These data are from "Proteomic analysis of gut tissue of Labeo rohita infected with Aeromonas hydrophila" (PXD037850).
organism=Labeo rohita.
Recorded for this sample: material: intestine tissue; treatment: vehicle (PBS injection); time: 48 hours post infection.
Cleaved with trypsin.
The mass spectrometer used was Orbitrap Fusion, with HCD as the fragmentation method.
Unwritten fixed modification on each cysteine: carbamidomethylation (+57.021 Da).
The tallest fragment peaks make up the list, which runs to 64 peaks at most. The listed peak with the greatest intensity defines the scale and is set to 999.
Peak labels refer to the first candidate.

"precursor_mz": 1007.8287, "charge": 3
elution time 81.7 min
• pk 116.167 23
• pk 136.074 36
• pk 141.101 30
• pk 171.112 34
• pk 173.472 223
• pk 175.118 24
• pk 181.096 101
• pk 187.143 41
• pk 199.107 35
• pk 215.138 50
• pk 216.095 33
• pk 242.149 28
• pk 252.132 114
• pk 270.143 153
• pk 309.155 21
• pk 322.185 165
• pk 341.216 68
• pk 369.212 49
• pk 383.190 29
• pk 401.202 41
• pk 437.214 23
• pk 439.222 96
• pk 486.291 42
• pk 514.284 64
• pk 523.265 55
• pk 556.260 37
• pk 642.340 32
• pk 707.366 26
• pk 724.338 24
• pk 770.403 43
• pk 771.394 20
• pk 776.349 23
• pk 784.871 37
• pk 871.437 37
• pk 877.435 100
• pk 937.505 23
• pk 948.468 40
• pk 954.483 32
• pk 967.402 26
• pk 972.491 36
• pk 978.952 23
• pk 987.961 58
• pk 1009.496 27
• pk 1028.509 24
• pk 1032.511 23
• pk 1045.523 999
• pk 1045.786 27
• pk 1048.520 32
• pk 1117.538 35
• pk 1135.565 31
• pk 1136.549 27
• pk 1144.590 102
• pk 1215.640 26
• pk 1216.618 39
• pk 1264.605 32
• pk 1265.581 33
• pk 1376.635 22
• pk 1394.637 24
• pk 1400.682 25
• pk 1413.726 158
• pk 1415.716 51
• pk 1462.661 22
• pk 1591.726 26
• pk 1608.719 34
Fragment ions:
1045.523,y9
322.185,y2
1413.726,y13
270.143,PTA internal
252.132,PTA-H2O internal
1144.590,y10
181.096,PT-H2O internal
877.435,y7
439.222,y7++
514.284,b5
523.265,y9++
215.138,b2
369.212,PTAV internal
770.403,b7
486.291,a5
187.143,a2
401.202,b4
948.468,y8
556.260,PTEID internal
871.437,b8
972.491,b9
136.074,immonium Y
199.107,PT internal
1117.538,b10-H2O
1608.719,b14
171.112,GI internal
216.095,SQ internal
1264.605,b11
954.483,b9-H2O
642.340,b6
1135.565,b10
383.190,b4-H2O
242.149,IQ internal
707.366,y13++
1215.640,y11
175.118,y1
437.214,y3
1462.661,b13-H2O
771.394,y14++
Candidate sequences:
- TLEGIQQTTYEESQPTAVPAPTEIDFR, 99%
Modifications: none; Elemental formula: C132H205N33O48; Theoretical neutral mass: 3020.4615 Da; Error: +0.9 ppm; Cleavages seen: 19 of 26; From protein: Fibronectin (ROHU_018088, A0A498NCX8); Organism: Labeo rohita; Measured neutral mass: 3020.464 Da; Order not fixed by the main ion series: T1-L2, E3-G4, E12-S13, P15-T16, P21-I24